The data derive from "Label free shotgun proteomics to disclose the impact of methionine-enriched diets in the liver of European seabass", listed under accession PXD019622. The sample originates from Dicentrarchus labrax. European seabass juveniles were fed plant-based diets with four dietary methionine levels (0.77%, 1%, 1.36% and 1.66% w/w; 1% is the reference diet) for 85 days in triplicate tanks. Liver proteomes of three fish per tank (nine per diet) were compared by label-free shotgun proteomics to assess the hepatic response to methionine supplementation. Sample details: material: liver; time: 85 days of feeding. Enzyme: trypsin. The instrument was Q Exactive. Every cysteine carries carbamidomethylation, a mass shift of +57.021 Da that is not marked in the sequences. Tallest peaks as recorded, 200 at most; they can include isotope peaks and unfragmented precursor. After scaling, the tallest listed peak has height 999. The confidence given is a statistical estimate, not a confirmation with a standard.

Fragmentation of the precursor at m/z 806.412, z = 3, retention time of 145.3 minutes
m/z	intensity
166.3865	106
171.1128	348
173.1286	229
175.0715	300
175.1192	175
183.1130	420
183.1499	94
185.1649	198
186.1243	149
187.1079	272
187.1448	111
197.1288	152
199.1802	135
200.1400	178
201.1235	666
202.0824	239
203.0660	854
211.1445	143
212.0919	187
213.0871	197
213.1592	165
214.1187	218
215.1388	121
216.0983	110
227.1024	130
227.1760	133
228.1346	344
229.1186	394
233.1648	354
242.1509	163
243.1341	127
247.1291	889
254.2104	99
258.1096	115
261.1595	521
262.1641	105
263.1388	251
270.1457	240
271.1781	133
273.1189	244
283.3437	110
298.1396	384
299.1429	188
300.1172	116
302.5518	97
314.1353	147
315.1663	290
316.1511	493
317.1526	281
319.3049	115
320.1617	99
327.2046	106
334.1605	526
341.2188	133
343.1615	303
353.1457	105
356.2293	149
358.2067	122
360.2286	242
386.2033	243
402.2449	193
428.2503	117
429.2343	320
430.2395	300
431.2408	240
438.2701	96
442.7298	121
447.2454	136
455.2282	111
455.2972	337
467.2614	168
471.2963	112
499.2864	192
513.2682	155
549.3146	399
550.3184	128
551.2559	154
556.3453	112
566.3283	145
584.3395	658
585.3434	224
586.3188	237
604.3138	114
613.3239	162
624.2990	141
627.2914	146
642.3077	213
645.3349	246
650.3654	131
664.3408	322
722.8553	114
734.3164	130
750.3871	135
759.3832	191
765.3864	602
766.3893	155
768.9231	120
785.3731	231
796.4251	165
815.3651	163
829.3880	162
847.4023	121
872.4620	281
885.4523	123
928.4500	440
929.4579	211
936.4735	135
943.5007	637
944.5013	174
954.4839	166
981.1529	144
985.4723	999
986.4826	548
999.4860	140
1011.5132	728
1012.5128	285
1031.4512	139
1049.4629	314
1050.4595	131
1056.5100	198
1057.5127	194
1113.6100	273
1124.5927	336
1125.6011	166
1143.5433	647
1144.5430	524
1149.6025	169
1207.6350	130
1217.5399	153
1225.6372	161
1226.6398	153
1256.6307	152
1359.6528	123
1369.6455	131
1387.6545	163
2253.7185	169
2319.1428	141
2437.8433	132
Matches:
#1 KINVEPDGTGLTCSLASNILSDL 99%
Molecular formula: C102H173N27O38S
Matched intensity: 27%
Cleavages seen: 11 of 22
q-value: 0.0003
Precursor neutral mass: 2416.214 Da
Peaks accounted for: 216.0983 is int GTG; 229.1186 is y2-H2O; 247.1291 is y2; 273.1189 is int ASN; 315.1663 is int SNI; 316.1511 is y3-H2O; 327.2046 is int INV; 334.1605 is y3; 341.2188 is int NIL; 343.1615 is int NVE; 356.2293 is b3; 386.2033 is int LASN; 428.2503 is int SNIL; 429.2343 is y4-H2O; 438.2701 is b4-NH3; 447.2454 is y4; 455.2972 is b4; 556.3453 is a5; 566.3283 is b5-H2O; 584.3395 is b5; 585.3434 is b5 M+1; 604.3138 is b12-H2O^2+; 613.3239 is b12^2+; 796.4251 is b7; 936.4735 is b9-H2O; 954.4839 is b9; 1011.5132 is b10; 1012.5128 is b10 M+1; 1124.5927 is b11; 1125.6011 is b11 M+1; 1207.6350 is b12-H2O; 1225.6372 is b12; 1226.6398 is b12 M+1